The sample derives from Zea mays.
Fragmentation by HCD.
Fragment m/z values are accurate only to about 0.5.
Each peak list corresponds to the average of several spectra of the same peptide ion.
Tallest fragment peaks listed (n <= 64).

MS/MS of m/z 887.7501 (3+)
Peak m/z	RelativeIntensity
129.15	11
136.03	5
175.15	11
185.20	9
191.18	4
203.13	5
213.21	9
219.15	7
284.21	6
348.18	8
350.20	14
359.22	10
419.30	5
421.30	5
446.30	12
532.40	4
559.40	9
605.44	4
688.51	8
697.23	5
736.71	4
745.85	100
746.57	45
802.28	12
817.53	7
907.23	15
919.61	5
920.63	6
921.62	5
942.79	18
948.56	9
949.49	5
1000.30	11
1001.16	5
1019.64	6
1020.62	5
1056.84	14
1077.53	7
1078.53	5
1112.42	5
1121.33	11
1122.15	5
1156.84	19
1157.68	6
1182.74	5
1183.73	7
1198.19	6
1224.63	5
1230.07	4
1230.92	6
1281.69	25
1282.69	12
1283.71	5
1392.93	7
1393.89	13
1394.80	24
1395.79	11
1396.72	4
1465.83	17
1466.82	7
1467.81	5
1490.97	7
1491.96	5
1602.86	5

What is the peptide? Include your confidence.
AMM[+15.9949]AELDAPLHALGFEMEELSPSR (fairly confident); or AM[+15.9949]MAELDAPLHALGFEMEELSPSR (doubtful)
The fragments leave the site open.

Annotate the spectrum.
175.15,y1
185.20,b2-H2O
203.13,b2
350.20,b3
359.22,y3
421.30,b4
446.30,y4
559.40,y5
688.51,y6
802.28,y14++
817.53,y7
907.23,y16++
942.79,y17++
948.56,y8
949.49,y8 isotope
1000.30,y18++
1056.84,y19++
1077.53,y9
1078.53,y9 isotope
1121.33,y20++
1156.84,y21++
1224.63,y10
1230.07,y22++
1281.69,y11
1282.69,y11 isotope
1394.80,y12
1395.79,y12 isotope
1465.83,y13
1466.82,y13 isotope
1602.86,y14

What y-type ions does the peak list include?
y1, y3, y4, y5, y6, y7, y8, y9, y10, y11, y12, y13, y14, y16, y17, y18, y19, y20, y21 and y22.